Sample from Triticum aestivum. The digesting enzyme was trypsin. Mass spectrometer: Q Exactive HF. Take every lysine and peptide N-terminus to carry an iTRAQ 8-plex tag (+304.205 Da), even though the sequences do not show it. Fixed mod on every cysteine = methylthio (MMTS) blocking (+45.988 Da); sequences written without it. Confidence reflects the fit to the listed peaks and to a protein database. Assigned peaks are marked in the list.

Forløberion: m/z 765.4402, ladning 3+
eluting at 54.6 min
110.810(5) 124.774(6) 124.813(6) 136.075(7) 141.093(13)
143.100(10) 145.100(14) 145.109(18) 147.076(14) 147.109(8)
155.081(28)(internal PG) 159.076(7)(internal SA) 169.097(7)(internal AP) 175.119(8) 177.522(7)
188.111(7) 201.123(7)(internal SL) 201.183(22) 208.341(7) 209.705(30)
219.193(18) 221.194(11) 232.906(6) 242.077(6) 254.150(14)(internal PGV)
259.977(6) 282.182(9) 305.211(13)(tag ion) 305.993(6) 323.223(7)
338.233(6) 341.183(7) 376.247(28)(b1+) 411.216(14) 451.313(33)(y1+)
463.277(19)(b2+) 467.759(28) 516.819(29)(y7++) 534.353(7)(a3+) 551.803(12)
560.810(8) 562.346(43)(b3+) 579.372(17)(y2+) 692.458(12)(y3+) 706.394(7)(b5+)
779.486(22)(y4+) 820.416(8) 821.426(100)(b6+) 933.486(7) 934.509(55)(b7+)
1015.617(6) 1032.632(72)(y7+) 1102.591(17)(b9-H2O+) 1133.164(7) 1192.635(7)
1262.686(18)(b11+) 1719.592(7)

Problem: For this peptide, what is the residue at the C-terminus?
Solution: Lysine, K.

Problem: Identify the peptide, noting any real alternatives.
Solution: ASVGSDIVSAAPGVSLQK (0.99)

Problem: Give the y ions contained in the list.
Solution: y1, y2, y3, y4 and y7.

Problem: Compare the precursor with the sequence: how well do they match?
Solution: The calculated m/z is 765.4440, so the error is -5.0 ppm.